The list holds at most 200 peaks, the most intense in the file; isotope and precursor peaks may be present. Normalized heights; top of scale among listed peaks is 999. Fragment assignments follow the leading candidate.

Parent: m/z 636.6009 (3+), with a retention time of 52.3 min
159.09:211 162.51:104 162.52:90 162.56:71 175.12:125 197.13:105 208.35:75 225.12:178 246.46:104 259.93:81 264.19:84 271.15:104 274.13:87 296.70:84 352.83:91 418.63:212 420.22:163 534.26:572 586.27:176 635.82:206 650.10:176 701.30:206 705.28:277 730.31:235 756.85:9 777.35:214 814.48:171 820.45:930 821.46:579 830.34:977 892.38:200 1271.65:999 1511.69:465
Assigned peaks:
159.09,imm. W
175.12,y_1
271.15,b_2
420.22,y_4
534.26,y_5
586.27,b_4
701.30,b_5
777.35,y_7
830.34,b_6
892.38,y_8
Likeliest peptide: NRWEDEWDNENSSAR
Certainty: 99%
Cleavages seen: 9 of 14

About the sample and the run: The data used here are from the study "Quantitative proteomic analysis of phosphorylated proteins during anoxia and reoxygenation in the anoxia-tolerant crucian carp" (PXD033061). Sample from Carassius carassius. For digestion, trypsin was used. Tandem mass spectra were obtained on Q Exactive.